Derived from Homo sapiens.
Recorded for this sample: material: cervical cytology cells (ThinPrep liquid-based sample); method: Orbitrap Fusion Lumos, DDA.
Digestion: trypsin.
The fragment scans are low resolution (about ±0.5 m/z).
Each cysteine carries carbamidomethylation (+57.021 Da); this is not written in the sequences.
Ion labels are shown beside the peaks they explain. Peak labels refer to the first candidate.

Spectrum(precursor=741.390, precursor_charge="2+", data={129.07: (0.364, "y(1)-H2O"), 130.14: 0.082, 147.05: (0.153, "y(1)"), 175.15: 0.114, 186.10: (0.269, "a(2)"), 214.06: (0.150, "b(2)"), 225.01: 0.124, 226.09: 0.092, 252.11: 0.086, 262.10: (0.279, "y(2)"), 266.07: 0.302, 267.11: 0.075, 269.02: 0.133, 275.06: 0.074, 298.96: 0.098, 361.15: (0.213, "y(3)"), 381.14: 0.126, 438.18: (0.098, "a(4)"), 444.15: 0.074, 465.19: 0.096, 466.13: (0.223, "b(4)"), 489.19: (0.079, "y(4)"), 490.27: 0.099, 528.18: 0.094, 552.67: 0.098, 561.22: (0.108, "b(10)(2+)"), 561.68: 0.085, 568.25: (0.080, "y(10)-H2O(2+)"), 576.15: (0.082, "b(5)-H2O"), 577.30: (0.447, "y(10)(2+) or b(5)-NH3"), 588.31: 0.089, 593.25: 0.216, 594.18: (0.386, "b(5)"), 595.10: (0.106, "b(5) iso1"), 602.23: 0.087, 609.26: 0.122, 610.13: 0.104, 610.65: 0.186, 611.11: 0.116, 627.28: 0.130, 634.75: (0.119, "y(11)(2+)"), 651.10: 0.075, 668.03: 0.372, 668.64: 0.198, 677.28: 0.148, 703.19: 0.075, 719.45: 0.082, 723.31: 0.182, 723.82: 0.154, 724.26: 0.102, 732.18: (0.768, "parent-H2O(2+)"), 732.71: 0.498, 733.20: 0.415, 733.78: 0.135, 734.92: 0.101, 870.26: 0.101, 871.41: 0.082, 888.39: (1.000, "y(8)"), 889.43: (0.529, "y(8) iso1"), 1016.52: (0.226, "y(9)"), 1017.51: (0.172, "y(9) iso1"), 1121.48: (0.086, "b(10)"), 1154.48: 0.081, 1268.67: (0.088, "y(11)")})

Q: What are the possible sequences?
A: NVDHKPSNTKVDK, 99%

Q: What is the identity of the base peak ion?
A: The peak at m/z 888.39 comes from y(8), that is, the last 8 residues (PSNTKVDK), charge 1+.

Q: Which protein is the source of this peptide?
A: Immunoglobulin heavy constant gamma 2 (IGHG2, P01859), residues 84 to 96; it is shared, with other genes numbering 1.

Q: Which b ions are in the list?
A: b2, b4, b5 and b10.

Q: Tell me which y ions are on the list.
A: y1, y2, y3, y4, y8, y9 and y11.